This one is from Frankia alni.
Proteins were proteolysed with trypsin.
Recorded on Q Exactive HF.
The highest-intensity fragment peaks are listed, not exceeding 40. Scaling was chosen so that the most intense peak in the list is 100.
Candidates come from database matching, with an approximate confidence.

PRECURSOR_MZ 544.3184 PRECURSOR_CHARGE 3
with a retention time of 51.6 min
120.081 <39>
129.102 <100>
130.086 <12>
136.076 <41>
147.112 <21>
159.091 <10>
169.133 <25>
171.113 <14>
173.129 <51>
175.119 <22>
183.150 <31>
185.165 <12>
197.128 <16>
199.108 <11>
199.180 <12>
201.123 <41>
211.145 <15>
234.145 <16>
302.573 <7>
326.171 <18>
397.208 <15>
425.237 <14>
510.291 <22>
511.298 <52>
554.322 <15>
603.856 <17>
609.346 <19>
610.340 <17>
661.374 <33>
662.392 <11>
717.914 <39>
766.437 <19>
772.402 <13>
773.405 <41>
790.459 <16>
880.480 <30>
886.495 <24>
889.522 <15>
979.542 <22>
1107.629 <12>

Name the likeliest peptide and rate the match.
VPLDVKVGDVVLYSK (very high)

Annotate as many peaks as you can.
129.10 = y1-18 | 511.30 = y14(3+) | 136.08 = imm Y | 717.91 = y13(2+) | 661.37 = y12(2+) | 880.48 = y8 | 169.13 = a2 | 979.54 = y9 | 510.29 = y4 | 147.11 = y1 | 766.44 = y14(2+) | 326.17 = PLD internal | 603.86 = y11(2+) | 197.13 = b2 | 234.15 = y2 | 554.32 = y10(2+) | 397.21 = y3 | 425.24 = b4 | 130.09 = y1-17 | 1107.63 = y10 | 199.11 = y3(2+)